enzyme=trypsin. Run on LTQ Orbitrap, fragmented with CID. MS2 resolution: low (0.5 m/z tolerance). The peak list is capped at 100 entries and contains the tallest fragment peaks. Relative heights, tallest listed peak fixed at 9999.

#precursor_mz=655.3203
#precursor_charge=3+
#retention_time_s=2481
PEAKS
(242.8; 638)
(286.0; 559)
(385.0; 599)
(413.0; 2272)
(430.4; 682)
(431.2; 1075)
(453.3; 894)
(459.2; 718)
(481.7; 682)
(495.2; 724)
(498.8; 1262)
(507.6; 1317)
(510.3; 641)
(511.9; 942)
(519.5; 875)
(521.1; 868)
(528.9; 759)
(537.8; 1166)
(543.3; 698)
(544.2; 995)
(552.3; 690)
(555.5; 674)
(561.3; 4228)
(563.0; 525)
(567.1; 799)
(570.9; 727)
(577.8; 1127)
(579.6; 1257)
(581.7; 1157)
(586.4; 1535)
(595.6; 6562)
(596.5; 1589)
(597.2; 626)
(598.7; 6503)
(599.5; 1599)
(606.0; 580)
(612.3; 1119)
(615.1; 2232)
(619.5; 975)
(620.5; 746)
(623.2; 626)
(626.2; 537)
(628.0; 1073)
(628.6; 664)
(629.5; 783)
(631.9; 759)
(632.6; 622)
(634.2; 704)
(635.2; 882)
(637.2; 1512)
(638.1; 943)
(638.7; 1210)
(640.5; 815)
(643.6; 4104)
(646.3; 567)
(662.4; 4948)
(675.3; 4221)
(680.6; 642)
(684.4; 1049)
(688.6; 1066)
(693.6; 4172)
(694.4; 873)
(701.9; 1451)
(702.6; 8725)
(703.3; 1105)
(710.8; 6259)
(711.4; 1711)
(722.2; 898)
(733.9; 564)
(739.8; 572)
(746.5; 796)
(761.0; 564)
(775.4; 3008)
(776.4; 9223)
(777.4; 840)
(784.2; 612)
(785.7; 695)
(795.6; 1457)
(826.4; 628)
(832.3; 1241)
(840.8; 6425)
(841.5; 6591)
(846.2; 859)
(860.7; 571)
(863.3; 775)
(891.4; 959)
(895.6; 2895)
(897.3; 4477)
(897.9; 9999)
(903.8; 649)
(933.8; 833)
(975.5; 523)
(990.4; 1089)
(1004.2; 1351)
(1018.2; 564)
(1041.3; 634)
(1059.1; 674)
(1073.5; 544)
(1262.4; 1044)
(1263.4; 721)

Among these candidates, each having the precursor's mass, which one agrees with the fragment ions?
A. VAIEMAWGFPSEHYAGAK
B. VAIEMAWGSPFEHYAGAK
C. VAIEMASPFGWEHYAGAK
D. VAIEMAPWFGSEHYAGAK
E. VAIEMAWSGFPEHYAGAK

C, which is VAIEMASPFGWEHYAGAK. Matched b and y ions by option: 10 for A, 11 for B, 15 for C, 10 for D and 11 for E.

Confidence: 99%
Peak assignments: 897.9 -> y16++ | 776.4 -> y14++ | 595.6 -> b11++ | 598.7 -> y16+++ | 840.8 -> y15++ | 710.8 -> y13++ | 675.3 -> y12++ | 775.4 -> y7 | 413.0 -> b4 | 615.1 -> b6 | 1262.4 -> y11 | 544.2 -> b5 | 631.9 -> y11++ | 1263.4 -> y11 isotope | 646.3 -> y6